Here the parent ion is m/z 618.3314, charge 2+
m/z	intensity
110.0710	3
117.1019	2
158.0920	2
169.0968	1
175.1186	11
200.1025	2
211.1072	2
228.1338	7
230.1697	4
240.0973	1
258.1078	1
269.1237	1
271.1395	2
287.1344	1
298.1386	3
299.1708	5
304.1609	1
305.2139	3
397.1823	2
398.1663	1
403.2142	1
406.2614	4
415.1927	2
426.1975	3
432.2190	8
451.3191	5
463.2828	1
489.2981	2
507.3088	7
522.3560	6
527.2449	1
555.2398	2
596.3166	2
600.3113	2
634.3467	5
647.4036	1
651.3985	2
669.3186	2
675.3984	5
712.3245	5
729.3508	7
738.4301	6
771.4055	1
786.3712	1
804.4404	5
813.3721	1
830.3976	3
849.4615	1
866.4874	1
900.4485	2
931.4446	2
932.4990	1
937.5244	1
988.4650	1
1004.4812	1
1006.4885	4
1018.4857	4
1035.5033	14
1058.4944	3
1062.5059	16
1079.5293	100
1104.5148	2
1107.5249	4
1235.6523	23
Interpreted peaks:
158.0920 y1-NH3
175.1186 y1
287.1344 y2-NH3
304.1609 y2
305.2139 cleaved tag
406.2614 b1
415.1927 y3-NH3
432.2190 y3
489.2981 b2-H2O
507.3088 b2
647.4036 a4
675.3984 b4
712.3245 y6-NH3
729.3508 y6
804.4404 b5
813.3721 y7-NH3
830.3976 y7
932.4990 b6
1235.6523 precursor
First choice: [+304.2071]-TTPAEQER (99%)
Elemental formula: C45[13C]7H87N13[15N]2O19; Mass error: +0.3 ppm; Explained intensity: 28%; Bond coverage: 6 of 7; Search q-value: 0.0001; Source protein: Periodic tryptophan protein 2 homolog (Pwp2, Q8BU03); Location: 261-268; Precursor neutral mass: 1234.648 Da; Order not fixed by the main ion series: P3-A4

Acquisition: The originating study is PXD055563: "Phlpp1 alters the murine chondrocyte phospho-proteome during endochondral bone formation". Species of origin: Mus musculus. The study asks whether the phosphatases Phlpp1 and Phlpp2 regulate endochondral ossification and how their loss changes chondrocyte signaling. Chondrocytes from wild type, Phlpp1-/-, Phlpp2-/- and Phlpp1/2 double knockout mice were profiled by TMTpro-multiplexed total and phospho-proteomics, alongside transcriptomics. Sample conditions: material: chondrocytes; extract: total protein (unenriched); fraction: 11. Proteins were cut into peptides with trypsin. MS used: Orbitrap Fusion Lumos.